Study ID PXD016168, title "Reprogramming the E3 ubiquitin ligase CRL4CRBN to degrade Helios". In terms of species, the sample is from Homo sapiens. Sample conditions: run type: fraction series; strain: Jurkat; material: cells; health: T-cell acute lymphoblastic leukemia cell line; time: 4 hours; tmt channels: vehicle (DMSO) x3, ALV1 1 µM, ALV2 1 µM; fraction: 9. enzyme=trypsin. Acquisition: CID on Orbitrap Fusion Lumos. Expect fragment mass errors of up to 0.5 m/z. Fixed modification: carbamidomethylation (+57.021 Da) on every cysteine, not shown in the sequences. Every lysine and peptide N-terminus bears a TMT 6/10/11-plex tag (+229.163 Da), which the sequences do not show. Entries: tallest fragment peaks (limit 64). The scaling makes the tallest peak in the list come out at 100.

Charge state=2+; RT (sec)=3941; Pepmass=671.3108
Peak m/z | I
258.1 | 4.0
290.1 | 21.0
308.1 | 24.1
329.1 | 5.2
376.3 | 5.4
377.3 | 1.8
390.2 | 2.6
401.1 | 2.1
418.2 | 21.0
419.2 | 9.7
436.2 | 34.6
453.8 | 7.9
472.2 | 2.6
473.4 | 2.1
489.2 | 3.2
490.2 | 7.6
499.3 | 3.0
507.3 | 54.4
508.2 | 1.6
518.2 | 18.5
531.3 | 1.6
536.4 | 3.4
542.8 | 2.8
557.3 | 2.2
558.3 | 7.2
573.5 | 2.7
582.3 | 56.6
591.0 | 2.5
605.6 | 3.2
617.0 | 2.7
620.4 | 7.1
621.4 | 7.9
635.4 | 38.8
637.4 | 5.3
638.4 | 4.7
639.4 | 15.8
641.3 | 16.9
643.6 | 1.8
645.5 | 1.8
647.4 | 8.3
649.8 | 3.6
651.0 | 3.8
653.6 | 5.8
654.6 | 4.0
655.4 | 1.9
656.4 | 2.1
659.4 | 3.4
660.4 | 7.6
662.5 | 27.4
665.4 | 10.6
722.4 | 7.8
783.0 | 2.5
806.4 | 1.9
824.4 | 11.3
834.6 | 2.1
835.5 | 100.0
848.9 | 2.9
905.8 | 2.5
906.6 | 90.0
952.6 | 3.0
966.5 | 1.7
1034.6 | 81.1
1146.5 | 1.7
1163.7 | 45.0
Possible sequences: {"CQFGLAQEC": 0.99}
Error: +1.1 ppm; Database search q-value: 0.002; Source protein: Coatomer subunit beta' (COPB2, P35606); Protein positions: 681-689; Taxon: Homo sapiens
Annotated peaks: 290.1 [y2-18], 308.1 [y2], 390.2 [b1], 418.2 [y3-18], 436.2 [y3], 489.2 [y4-18], 507.3 [y4], 508.2 [y4 iso1], 518.2 [b2], 620.4 [y5], 637.4 [a3], 647.4 [b3-18], 659.4 [y6-18], 660.4 [y6-17], 662.5 [p-18^2], 665.4 [b3], 722.4 [b4], 806.4 [y7-18], 824.4 [y7], 835.5 [b5], 906.6 [b6], 952.6 [y8], 1034.6 [b7], 1163.7 [b8]